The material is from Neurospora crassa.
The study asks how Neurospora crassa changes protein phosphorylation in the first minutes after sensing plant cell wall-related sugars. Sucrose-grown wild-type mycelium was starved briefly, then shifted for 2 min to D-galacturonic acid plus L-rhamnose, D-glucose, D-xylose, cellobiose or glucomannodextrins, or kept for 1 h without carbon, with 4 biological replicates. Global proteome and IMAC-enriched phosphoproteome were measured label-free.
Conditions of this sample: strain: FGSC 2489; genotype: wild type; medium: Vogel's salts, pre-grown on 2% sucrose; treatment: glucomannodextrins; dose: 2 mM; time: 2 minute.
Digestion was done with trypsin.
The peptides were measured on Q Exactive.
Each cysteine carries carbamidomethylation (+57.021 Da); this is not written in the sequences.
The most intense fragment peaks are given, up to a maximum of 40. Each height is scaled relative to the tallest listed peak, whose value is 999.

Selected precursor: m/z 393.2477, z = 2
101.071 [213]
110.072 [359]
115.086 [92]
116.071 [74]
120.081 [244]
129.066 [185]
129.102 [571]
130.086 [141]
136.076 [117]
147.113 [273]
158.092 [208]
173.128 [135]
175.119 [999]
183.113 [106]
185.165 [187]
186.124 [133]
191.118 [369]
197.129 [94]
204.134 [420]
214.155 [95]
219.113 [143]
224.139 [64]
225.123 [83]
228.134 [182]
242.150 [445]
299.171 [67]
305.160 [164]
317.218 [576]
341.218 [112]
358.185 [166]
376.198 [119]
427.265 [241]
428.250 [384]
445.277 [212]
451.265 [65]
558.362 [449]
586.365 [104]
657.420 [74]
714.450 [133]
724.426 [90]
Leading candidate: AGVIQLGK
Estimated confidence: confident, 99%
PTMs: none; Molecular formula: C35H64N10O10; Calculated mass: 784.4807 Da; Precursor mass error: +0.2 ppm; Protein: Short-chain dehydrogenase/reductase SDR (NCU03893, Q7RZD4)
Peaks accounted for:
101.071 [213] (a2)
110.072 [359] (?)
115.086 [92] (?)
116.071 [74] (?)
120.081 [244] (?)
129.066 [185] (b2)
129.102 [571] (y1-H2O)
130.086 [141] (y1-NH3)
136.076 [117] (?)
147.113 [273] (y1)
158.092 [208] (?)
173.128 [135] (?)
175.119 [999] (?)
183.113 [106] (?)
185.165 [187] (?)
186.124 [133] (y2-H2O)
191.118 [369] (?)
197.129 [94] (?)
204.134 [420] (y2)
214.155 [95] (?)
219.113 [143] (?)
224.139 [64] (?)
225.123 [83] (?)
228.134 [182] (b3)
242.150 [445] (?)
299.171 [67] (int. QLG)
305.160 [164] (?)
317.218 [576] (y3)
341.218 [112] (b4)
358.185 [166] (?)
376.198 [119] (?)
427.265 [241] (y4-H2O)
428.250 [384] (y4-NH3)
445.277 [212] (y4)
451.265 [65] (b5-H2O)
558.362 [449] (y5)
586.365 [104] (?)
657.420 [74] (?)
714.450 [133] (y7)
724.426 [90] (?)